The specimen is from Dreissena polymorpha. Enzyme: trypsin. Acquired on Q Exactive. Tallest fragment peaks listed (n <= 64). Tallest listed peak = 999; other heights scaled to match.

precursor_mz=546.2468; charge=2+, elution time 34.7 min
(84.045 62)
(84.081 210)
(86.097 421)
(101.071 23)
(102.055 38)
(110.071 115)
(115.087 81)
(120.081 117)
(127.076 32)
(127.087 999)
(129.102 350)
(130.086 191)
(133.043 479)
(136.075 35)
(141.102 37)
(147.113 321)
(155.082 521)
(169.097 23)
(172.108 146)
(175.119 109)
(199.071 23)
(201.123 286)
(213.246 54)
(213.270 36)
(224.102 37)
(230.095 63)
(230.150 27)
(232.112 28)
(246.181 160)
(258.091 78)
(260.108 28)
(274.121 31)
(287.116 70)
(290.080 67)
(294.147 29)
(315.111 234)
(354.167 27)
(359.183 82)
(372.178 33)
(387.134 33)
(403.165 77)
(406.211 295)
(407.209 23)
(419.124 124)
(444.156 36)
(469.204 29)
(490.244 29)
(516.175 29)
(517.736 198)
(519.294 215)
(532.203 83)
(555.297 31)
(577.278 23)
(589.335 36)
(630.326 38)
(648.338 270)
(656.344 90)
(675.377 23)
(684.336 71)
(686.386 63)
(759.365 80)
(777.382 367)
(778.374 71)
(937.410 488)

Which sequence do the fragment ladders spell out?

The precursor, m/z 546.2468 with charge state 2+, has neutral mass 1090.479 Da.

The y series goes from the C-terminus, and its starting value is water plus a proton (19.018):
y1 147.113: +128.095 = K
y2 246.181: +99.068 = V
y3 406.211: +160.030 = C(+57.02)
y4 519.294: +113.083 = L/I
y5 648.338: +129.044 = E
y6 777.382: +129.044 = E
y7 937.410: +160.028 = C(+57.02)
MH+ - last y ion: 154.08 = possibly G + P

b fragments, read from the N-terminus, starting with one proton (1.007):
b2 155.082: +154.075 = possibly G + P
b3 315.111: +160.029 = C(+57.02)
b4 444.156: +129.045 = E

Result: [gap 154.075]C[Carbamidomethyl]EELC[Carbamidomethyl]VK, incomplete where a mass is shown. Leu and Ile weigh the same, so both are written L.

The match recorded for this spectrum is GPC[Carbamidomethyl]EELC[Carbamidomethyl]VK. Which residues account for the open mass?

GP accounts for the 154.075 gap (calc. 154.074).
Its calculated mass is 1090.479 Da, and the precursor gives 1090.479.

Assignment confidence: 0.99
Fragment assignments: y1 (147.113), y2 (246.181), y3 (406.211), y4 (519.294), y5 (648.338), y6 (777.382), y7 (937.410), y7^2+ (469.204), y8^2+ (517.736), b2 (155.082), b3 (315.111), b4 (444.156), y1-H2O (129.102), y1-NH3 (130.086), y5-H2O (630.326), y6-H2O (759.365), a2 (127.087), a3 (287.116), PC[Carbamidomethyl]-CO internal (230.095), C[Carbamidomethyl]V-CO internal (232.112), PC[Carbamidomethyl] internal (258.091), C[Carbamidomethyl]V internal (260.108), LC[Carbamidomethyl] internal (274.121), C[Carbamidomethyl]E internal (290.080), EEL-H2O internal (354.167), EEL internal (372.178), PC[Carbamidomethyl]E internal (387.134), ELC[Carbamidomethyl] internal (403.165), C[Carbamidomethyl]EE internal (419.124), PC[Carbamidomethyl]EE internal (516.175), C[Carbamidomethyl]EEL internal (532.203), immonium E-H2O (84.045), immonium K-NH3 (84.081), immonium L/I (86.097), immonium E (102.055), immonium C(cam) (133.043)